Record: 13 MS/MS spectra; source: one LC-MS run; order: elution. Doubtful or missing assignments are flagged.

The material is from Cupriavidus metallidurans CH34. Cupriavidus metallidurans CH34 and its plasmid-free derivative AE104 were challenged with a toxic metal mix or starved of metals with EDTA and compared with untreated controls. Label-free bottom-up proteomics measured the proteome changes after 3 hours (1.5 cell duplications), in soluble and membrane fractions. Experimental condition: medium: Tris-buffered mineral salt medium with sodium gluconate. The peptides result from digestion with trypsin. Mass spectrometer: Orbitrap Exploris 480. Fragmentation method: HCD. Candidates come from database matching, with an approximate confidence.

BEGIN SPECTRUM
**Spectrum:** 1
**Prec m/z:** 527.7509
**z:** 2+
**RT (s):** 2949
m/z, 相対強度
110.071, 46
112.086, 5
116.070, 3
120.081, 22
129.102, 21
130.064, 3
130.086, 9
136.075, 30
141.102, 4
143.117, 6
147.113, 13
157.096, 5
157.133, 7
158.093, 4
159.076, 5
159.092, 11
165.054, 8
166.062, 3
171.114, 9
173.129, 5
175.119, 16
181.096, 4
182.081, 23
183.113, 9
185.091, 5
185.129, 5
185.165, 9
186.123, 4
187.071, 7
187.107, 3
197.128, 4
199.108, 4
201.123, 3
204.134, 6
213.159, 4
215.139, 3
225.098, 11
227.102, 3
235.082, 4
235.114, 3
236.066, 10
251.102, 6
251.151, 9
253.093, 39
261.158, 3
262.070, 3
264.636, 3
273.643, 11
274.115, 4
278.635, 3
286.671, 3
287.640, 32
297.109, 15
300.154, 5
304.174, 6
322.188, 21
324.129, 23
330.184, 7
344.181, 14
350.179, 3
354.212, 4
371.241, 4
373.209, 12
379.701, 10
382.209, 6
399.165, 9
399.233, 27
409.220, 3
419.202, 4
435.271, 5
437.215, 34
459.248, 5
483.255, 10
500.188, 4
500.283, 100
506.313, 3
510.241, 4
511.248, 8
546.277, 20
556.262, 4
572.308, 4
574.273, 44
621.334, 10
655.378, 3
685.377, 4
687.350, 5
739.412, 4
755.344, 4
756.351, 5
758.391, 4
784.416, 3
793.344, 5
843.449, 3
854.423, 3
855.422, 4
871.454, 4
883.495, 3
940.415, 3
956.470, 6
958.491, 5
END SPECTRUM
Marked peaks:
y1	182.081
y2	297.109
b2	253.093
b3	324.129
b4	437.215
b5	574.273
b5²⁺	287.640
b6	687.350
b6²⁺	344.181
b7	758.391
b7²⁺	379.701
b2-H2O	235.082
b4-H2O	419.202
b5-H2O	556.262
b5-H2O²⁺	278.635
a2	225.098
a4	409.220
a5	546.277
internal LAD	300.154
internal HAL	322.188
internal ALHL	435.271
internal HALH	459.248
imm(H)	110.071
imm(Y)	136.075
Rank 1: DHALHLADY (prob. 95%)
PTMs: none
Theoretical neutral mass: 1053.4880 Da
Backbone bonds with an ion: 7 of 8
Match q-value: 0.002
Protein match: DUF2239 family protein (Rmet_1569, Q1LN24)
Location: 190-198
Measured neutral mass: 1053.487 Da

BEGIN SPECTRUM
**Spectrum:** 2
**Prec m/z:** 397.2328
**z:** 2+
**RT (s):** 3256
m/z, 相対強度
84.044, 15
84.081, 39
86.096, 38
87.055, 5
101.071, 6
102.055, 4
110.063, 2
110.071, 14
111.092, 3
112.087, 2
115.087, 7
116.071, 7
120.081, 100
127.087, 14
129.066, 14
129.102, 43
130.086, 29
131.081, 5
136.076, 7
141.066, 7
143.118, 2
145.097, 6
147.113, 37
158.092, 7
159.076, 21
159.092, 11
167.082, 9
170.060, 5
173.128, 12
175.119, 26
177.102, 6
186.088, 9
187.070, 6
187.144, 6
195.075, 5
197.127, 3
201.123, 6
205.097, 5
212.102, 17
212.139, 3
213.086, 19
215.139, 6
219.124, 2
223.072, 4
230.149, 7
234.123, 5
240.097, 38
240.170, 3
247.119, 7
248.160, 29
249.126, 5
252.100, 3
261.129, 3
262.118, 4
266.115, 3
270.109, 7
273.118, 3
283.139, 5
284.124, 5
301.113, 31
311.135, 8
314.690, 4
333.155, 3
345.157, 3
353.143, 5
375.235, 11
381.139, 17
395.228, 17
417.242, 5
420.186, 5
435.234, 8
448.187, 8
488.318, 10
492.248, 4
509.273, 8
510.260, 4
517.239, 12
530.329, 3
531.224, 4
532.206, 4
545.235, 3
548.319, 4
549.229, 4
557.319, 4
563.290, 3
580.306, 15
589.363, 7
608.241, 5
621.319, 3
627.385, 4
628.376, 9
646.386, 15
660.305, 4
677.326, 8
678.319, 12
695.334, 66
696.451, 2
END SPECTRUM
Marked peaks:
y1	175.119
y3	375.235
y4	488.318
y5	589.363
y6	646.386
b2	205.097
y1-NH3	158.092
y6-H2O	628.376
y6-H2O²⁺	314.690
a2	177.102
imm(L/I)	86.096
imm(R-NH3)	112.087
imm(F)	120.081
Rank 1: FGTISIR (prob. 85%)
PTMs: none
Theoretical neutral mass: 792.4494 Da
Backbone bonds with an ion: 5 of 6
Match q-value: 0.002
Protein match: Deoxyribodipyrimidine photo-lyase (phr, Q1LJQ8)
Location: 274-280
Measured neutral mass: 792.451 Da

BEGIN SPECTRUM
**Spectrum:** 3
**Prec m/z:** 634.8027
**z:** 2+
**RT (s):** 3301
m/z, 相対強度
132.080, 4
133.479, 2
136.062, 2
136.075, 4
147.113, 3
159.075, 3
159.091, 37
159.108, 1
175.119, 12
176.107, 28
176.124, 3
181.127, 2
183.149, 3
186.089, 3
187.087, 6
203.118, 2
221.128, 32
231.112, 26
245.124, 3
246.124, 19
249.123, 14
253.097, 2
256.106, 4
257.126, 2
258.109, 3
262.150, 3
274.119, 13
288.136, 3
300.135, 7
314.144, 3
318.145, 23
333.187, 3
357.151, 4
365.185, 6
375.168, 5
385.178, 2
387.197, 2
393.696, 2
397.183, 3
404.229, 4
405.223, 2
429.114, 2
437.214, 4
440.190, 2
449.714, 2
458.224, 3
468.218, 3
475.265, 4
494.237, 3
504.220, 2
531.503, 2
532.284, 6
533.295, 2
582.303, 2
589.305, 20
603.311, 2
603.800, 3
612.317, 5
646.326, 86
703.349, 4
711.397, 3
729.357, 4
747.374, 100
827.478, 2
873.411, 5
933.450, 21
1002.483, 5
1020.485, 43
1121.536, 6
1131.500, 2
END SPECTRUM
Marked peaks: nothing assigned
Rank 1: unknown
Measured neutral mass: 1267.591 Da

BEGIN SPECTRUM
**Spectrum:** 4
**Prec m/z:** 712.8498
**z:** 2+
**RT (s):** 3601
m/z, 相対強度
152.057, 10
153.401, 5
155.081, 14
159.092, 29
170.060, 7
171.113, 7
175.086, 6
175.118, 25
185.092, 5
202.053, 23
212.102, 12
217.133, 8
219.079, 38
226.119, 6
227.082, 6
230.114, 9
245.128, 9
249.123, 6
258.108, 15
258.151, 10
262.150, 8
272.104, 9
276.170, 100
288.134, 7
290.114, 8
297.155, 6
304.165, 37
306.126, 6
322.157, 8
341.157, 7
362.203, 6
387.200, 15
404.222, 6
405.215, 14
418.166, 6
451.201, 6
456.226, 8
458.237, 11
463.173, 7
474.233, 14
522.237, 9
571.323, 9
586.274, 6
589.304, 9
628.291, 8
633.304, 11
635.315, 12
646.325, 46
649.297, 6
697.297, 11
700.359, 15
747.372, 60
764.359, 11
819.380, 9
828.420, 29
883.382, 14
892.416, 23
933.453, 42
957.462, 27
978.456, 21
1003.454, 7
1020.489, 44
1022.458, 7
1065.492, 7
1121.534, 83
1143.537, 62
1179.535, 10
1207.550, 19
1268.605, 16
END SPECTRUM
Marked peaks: nothing assigned
Rank 1: no reliable match
Measured neutral mass: 1423.685 Da

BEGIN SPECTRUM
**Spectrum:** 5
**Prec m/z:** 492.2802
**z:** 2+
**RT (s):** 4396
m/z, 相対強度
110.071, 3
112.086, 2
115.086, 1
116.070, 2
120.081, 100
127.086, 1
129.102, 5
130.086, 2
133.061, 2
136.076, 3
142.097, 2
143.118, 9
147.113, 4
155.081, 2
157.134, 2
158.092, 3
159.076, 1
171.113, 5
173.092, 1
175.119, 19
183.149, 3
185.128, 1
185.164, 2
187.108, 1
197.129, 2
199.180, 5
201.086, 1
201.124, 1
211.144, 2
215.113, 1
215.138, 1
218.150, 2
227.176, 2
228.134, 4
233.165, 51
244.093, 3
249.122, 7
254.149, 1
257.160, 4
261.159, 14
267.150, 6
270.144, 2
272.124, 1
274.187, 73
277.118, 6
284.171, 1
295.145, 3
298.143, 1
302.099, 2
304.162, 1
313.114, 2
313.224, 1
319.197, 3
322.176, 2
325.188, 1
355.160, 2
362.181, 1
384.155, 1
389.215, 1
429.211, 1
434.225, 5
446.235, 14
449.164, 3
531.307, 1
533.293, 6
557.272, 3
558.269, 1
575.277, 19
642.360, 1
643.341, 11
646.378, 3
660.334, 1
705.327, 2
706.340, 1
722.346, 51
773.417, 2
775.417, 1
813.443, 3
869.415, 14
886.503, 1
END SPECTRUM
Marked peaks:
y1	175.119
y2	304.162
y5	643.341
y5²⁺	322.176
y7	813.443
b2	171.113
b3	228.134
y1-NH3	158.092
a2	143.118
imm(R-NH3)	112.086
Rank 1: GIGLPLEER (prob. 55%)
Measured neutral mass: 982.546 Da
Probable co-eluting peptide: LIDQSAAEIVDTAK, charge 3, m/z 491.93; its peaks: y1 147.113, y2 218.150, b2 227.176, y3 319.197, y4 434.225, y5 533.293, y6 646.378, y7 775.417

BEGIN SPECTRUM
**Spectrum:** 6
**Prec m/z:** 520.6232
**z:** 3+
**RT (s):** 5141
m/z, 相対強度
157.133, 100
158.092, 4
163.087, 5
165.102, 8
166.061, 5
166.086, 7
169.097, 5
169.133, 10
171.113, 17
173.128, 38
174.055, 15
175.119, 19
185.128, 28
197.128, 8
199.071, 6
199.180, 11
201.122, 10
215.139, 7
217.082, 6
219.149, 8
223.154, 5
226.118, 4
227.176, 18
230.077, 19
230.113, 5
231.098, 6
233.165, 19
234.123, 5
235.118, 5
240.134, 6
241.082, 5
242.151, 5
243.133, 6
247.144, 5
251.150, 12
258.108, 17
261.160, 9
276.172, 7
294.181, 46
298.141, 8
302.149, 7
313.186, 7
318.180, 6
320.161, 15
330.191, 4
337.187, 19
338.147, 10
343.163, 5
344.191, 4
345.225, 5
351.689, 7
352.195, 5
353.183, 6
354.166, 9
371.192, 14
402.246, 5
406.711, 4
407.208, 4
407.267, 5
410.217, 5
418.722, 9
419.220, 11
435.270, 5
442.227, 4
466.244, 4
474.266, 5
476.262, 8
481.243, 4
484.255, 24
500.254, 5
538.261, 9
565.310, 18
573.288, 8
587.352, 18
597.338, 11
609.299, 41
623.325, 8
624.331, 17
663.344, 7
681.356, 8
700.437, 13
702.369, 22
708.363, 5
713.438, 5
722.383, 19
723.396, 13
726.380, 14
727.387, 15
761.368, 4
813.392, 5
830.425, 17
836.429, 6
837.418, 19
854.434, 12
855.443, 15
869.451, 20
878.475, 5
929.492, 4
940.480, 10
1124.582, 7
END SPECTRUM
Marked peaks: nothing assigned
Rank 1: no confident match
Measured neutral mass: 1558.848 Da

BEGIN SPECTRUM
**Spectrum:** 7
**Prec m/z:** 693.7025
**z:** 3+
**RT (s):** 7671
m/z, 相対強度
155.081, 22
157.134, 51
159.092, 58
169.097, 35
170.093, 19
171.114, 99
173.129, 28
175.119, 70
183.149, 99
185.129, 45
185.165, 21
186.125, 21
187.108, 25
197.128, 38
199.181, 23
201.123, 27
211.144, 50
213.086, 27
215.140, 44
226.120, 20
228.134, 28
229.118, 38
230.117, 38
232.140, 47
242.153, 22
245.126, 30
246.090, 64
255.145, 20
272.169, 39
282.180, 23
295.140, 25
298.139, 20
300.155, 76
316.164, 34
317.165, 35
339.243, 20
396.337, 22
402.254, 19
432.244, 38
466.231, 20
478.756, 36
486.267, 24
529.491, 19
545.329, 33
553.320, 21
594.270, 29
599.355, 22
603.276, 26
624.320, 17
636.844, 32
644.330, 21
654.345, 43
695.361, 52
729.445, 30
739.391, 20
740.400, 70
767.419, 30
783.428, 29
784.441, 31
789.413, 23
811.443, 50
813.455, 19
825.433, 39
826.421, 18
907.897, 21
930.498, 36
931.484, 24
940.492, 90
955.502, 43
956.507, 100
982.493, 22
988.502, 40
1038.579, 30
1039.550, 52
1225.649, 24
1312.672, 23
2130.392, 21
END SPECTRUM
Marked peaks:
y1	175.119
y2	272.169
y7	740.400
y8	811.443
y9	940.492
y10	1039.550
y11	1225.649
y12	1312.672
b2	171.114
b8	767.419
y2-NH3	255.145
internal LPA	282.180
internal VEA	300.155
imm(W)	159.092
Rank 1: AVLDSLPASWVEAGNSPLPR (prob. 90%)
PTMs: none
Theoretical neutral mass: 2078.0797 Da
Backbone bonds with an ion: 9 of 19
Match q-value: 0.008
Protein match: Ribbon-helix-helix domain-containing protein (Rmet_0309, Q1LRN1)
Location: 109-128
Measured neutral mass: 2078.086 Da

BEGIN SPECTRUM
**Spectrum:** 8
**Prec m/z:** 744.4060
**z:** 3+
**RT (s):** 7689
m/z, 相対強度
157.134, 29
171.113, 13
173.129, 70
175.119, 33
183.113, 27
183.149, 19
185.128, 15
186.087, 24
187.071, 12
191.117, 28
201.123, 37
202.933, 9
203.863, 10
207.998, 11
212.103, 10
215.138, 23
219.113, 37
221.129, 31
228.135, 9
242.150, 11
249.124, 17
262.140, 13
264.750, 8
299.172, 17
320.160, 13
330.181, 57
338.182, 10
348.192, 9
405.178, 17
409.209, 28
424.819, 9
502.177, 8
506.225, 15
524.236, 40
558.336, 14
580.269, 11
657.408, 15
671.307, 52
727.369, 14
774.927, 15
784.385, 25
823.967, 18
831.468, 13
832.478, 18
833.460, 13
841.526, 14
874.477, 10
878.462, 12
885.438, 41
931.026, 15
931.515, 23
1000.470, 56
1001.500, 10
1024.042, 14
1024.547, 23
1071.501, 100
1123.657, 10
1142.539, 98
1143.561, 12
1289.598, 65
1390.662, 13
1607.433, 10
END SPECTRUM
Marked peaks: nothing assigned
Rank 1: not identified
Measured neutral mass: 2230.196 Da
Several fragments fit a peptide of similar m/z: VTFAADTLFDFDK, charge 2, m/z 745.36; its peaks: b2 201.123, y2 262.140, b3 348.192, y3 409.209, y4 524.236, y5 671.307, y6 784.385, y7 885.438, y9 1071.501, y10 1142.539, y11 1289.598

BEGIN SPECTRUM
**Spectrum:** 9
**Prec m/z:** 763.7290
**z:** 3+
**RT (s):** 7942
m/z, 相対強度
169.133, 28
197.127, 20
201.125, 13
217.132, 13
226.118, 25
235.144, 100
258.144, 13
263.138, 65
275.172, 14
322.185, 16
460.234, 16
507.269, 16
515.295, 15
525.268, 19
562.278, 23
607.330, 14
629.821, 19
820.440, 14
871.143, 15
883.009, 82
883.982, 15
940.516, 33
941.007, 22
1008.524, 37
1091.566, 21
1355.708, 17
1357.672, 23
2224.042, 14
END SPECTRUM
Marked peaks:
y2	275.172
y9	1008.524
y12	1355.708
b2	263.138
b4	507.269
y2-NH3	258.144
a2	235.144
internal PQGEL	525.268
Rank 1: YVFPQGELPHIGMVLTTMQK (prob. 90%)
PTMs: none
Theoretical neutral mass: 2288.1697 Da
Backbone bonds with an ion: 5 of 19
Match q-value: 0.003
Protein match: Cyclopropane-fatty-acyl-phospholipid synthase (cfa, Q1LK06)
Location: 300-319
Measured neutral mass: 2288.165 Da

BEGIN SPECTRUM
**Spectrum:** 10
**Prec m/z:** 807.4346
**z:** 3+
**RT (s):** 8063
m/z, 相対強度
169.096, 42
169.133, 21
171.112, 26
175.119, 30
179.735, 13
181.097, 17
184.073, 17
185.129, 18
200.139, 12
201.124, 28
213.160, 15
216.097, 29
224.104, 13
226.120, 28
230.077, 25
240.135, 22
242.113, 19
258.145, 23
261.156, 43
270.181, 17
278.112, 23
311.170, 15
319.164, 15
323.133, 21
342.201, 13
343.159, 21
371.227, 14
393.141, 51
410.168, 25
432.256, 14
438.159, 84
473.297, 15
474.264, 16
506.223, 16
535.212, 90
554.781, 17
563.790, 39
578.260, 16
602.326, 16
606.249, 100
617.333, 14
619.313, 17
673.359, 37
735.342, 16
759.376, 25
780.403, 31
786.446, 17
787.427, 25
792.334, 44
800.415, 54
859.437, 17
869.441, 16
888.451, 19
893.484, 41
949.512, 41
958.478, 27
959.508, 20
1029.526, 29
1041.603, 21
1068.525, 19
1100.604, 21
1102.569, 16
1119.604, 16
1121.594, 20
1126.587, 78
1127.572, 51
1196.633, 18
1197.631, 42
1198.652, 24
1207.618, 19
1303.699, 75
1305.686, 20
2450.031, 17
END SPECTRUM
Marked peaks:
y2	261.156
y4	474.264
y5	602.326
y6	673.359
y7	786.446
y8	949.512
y10	1119.604
y12	1303.699
b2	278.112
b3	393.141
b4	506.223
b5	619.313
y10-NH3	1102.569
b11-H2O	1196.633
b11-NH3	1197.631
internal PSG-H2O	224.104
internal VSA-H2O	240.135
internal PSG	242.113
internal VSA	258.145
internal DLI	342.201
internal NDL	343.159
internal IVSA	371.227
Rank 1: YNDLIVSALQPSGLYLAQNVNK (prob. 99%)
PTMs: none
Theoretical neutral mass: 2419.2747 Da
Backbone bonds with an ion: 12 of 21
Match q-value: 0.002
Protein match: Outer membrane cobalamin receptor, TonB dependent(BtuB) (btuB, Q1LJL4)
Location: 547-568
Measured neutral mass: 2419.282 Da

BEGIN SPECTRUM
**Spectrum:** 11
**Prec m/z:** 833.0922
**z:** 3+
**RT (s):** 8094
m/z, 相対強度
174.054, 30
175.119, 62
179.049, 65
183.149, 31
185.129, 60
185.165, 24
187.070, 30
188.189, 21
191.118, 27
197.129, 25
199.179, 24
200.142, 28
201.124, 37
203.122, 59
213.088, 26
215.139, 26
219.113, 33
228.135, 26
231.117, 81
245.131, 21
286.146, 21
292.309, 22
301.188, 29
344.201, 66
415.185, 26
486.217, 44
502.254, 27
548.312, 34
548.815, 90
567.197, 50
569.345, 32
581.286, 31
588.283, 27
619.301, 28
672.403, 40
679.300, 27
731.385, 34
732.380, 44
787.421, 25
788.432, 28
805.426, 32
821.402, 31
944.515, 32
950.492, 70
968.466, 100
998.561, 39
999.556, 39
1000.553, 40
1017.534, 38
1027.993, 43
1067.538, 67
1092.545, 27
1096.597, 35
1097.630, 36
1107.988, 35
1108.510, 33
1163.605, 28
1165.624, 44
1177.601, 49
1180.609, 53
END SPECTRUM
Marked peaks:
y1	175.119
y6	672.403
y7	787.421
y8	950.492
y10	1177.601
y18²⁺	1027.993
b2	231.117
b3	344.201
a2	203.122
internal PGHC[Carbamidomethyl]D	567.197
Rank 1: VMLVPGHC[Carbamidomethyl]DPTLNLYDEIVGVR (prob. 90%)
PTMs: carbamidomethylation on C8
Theoretical neutral mass: 2496.2505 Da
Backbone bonds with an ion: 8 of 21
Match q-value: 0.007
Protein match: Amino acid processing enzyme (Aldolase or racemase) (Rmet_4194, Q1LFL5)
Location: 344-365
Measured neutral mass: 2496.255 Da

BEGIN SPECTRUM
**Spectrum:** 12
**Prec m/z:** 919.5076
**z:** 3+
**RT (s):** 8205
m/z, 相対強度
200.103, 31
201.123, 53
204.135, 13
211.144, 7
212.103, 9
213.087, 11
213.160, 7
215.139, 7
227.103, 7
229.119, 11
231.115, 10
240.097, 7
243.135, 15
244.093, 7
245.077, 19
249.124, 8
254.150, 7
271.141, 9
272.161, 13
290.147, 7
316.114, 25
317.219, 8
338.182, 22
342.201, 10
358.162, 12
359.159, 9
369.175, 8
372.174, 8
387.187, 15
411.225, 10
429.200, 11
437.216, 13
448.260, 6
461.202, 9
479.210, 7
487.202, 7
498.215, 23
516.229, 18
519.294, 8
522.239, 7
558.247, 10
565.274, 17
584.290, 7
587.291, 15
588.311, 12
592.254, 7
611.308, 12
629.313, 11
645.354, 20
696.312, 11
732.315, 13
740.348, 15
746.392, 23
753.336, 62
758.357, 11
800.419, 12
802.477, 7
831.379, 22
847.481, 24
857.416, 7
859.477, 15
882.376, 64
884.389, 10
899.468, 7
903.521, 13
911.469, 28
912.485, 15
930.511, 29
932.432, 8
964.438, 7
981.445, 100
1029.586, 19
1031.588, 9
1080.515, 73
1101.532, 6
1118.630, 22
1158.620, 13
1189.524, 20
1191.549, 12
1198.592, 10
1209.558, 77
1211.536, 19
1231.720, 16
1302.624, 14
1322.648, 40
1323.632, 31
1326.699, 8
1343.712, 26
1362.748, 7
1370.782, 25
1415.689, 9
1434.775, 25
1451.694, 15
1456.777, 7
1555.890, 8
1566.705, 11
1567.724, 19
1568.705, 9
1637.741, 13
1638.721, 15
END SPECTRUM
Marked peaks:
y5	587.291
y8	911.469
y13	1434.775
b2	200.103
b3	271.141
b6	584.290
b16²⁺	802.477
y8-CH4SO	847.481
y13-CH4SO	1370.782
y15-CH4SO	1555.890
Rank 1: AQAQNALEVLVGKPIAEIPNLPAPM[Oxidation]R (prob. 30%)
Measured neutral mass: 2755.501 Da
Probable co-eluting peptide: THYC[Carbamidomethyl]GLVTEQLIGQEVALTGWVQR, charge 3, m/z 920.14; its peaks: b6 732.315, y6 746.392, b7 831.379, y7 859.477, y8 930.511, b8 932.432, y9 1029.586, y10 1158.620, b10 1189.524, y12 1343.712

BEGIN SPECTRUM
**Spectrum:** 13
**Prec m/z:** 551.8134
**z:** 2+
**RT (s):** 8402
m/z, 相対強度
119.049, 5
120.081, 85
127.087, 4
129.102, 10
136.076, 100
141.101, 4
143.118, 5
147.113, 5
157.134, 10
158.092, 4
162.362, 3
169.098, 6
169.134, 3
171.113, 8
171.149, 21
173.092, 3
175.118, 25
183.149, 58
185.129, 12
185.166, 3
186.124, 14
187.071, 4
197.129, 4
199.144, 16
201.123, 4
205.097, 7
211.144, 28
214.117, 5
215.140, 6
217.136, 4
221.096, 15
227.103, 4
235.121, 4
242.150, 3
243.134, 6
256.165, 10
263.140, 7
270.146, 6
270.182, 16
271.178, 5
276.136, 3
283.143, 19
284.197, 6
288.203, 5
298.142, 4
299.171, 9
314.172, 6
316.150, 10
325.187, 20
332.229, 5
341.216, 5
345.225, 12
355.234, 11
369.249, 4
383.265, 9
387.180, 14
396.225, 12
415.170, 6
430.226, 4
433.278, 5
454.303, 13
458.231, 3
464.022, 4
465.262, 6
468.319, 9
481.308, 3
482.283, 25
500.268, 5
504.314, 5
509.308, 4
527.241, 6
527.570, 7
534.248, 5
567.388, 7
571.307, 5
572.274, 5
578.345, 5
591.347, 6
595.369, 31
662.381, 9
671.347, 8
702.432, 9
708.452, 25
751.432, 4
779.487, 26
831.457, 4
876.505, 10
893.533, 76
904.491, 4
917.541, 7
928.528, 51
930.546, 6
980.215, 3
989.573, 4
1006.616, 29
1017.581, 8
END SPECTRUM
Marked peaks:
y2	221.096
y9	904.491
b2	199.144
b3	270.182
b4	383.265
b5	454.303
b6	567.388
b8-H2O	751.432
a2	171.149
Rank 1: VVALALSDLMA (prob. 75%)
Measured neutral mass: 1101.612 Da